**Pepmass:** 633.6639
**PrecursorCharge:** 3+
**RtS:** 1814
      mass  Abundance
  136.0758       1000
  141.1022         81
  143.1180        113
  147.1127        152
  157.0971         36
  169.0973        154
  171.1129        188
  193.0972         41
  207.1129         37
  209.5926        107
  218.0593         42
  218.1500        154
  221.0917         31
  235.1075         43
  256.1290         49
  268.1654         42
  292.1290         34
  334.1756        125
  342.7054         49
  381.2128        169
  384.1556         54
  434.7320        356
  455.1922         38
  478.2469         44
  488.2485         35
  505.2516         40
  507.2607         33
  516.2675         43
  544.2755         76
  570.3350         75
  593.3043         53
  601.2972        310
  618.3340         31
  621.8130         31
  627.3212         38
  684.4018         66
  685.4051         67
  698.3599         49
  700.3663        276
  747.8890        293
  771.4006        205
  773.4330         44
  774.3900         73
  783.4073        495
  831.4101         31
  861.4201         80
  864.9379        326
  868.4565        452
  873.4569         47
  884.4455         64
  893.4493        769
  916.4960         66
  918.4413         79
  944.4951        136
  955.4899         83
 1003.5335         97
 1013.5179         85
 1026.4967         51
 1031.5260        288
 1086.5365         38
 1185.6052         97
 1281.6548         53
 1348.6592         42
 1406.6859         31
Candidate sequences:
1. LGYAGRPASASPAVGYYAK (confidence 99%)
Mods: none | Cleavages seen: 15 of 18 | Species: Cupriavidus necator | Measured neutral mass: 1897.970 Da
Peak identities: 136.0758 = Y immonium; 141.1022 = internal-PA-28; 143.1180 = a2; 147.1127 = y1; 157.0971 = internal-VG; 169.0973 = internal-PA; 171.1129 = b2; 193.0972 = internal-GY-28; 207.1129 = internal-YA-28; 218.1500 = y2; 221.0917 = internal-GY; 235.1075 = internal-YA; 256.1290 = internal-PAS; 268.1654 = internal-PAV; 292.1290 = internal-GYA; 334.1756 = b3; 381.2128 = y3; 384.1556 = internal-GYY; 434.7320 = y8^2; 455.1922 = internal-GYYA; 478.2469 = y9^2; 488.2485 = internal-PAVGY; 505.2516 = y10-17^2; 507.2607 = b11-18^2; 516.2675 = b11^2; 544.2755 = y4; 601.2972 = y5; 618.3340 = b6; 698.3599 = b7-17; 700.3663 = y6; 747.8890 = y15^2; 771.4006 = y7; 783.4073 = y16^2; 864.9379 = y17^2; 868.4565 = y8; 873.4569 = b9; 884.4455 = y18-18^2; 893.4493 = y18^2; 916.4960 = a10; 944.4951 = b10; 955.4899 = y9; 1003.5335 = a11; 1013.5179 = b11-18; 1031.5260 = b11; 1281.6548 = y13

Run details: In terms of species, the sample is from Cupriavidus necator H16. Conditions of this sample: strain: H16 (DSM 428); genome: GCA_000009285.2; material: whole cells; setting: chemostat steady state; medium: minimal medium, ammonium limitation (fructose carbon source); dilution rate: 0.20 per hour. Protease for the digest: trypsin. The instrument in this experiment was Q Exactive HF; ions were fragmented by HCD.